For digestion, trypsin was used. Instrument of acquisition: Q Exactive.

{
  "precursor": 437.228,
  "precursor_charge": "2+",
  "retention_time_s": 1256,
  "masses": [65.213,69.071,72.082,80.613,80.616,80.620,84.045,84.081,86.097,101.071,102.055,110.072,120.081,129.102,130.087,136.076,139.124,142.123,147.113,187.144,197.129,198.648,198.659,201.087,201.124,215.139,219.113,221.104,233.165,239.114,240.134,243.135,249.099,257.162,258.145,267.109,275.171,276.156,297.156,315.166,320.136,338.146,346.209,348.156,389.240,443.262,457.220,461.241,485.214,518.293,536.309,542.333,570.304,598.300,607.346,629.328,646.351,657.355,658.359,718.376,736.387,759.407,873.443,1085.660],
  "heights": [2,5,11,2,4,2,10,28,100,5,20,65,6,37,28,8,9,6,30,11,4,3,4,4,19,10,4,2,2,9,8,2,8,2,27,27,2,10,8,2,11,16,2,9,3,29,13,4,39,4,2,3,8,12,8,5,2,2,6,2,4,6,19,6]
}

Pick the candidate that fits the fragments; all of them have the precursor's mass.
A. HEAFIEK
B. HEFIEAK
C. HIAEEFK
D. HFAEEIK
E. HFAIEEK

A
Tally of matched b and y ions: 10 for A, 4 for B, 2 for C, 4 for D and 4 for E.

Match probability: 99%
Peak assignments:
86.097 immonium L/I
110.072 immonium H
485.214 b4
129.102 y1-H2O
147.113 y1
84.081 immonium K-NH3
130.087 y1-NH3
267.109 b2
258.145 y2-H2O
102.055 immonium E
873.443 parent
338.146 b3
457.220 a4
598.300 b5
320.136 b3-H2O
276.156 y2
84.045 immonium E-H2O
348.156 int(EAF)
239.114 a2
607.346 y5
570.304 a5
249.099 b2-H2O
120.081 immonium F
736.387 y6
219.113 int(AF)
518.293 y4-H2O
201.087 int(EA)
461.241 int(EAFI)
389.240 y3
243.135 int(IE)
536.309 y4
718.376 y6-H2O
Likely also present: ITDVPAQK (2+, m/z 436.25): b2 215.139, y2 275.171, y3 346.209, y4 443.262, y5 542.333, y6 657.355